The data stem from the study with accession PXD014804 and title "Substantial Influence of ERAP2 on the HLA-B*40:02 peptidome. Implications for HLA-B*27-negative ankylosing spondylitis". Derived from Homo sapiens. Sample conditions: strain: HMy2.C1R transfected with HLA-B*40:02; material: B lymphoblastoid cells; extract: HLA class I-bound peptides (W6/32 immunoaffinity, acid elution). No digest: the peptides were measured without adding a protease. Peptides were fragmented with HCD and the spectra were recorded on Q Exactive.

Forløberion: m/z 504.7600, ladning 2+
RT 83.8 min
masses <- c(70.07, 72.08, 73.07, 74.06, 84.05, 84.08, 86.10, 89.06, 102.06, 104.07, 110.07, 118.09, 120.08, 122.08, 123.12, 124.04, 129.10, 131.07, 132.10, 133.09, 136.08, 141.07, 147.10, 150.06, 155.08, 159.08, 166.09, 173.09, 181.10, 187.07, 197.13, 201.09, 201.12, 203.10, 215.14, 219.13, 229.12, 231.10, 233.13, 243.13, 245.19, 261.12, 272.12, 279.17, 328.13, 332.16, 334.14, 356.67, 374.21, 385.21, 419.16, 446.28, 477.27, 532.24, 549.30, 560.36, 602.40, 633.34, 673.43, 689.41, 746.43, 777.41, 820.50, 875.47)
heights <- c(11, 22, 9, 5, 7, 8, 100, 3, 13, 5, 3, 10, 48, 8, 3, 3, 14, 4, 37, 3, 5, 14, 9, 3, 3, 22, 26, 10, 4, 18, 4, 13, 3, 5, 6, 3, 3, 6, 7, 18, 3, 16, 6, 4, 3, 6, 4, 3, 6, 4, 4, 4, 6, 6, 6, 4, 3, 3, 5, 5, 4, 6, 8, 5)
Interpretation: AEAIM[Oxidation]PTIF (prob. 98%)
Modified residues: oxidation on M5
Monoisotopic mass: 1007.4998 Da
Bond coverage: 6 of 8
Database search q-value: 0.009
From protein: CLIP-associating protein 1 (CLASP1, Q7Z460)
Location: 407-415
Taxon: Homo sapiens
Annotated peaks:
* 166.09 = y1
* 279.17 = y2
* 477.27 = y4
* 201.09 = b2
* 272.12 = b3
* 385.21 = b4
* 532.24 = b5
* 173.09 = a2
* 332.16 = internal-AIM[Oxidation]
* 70.07 = immonium P
* 74.06 = immonium T
* 84.05 = immonium E-H2O
* 86.10 = immonium L/I
* 102.06 = immonium E
* 120.08 = immonium F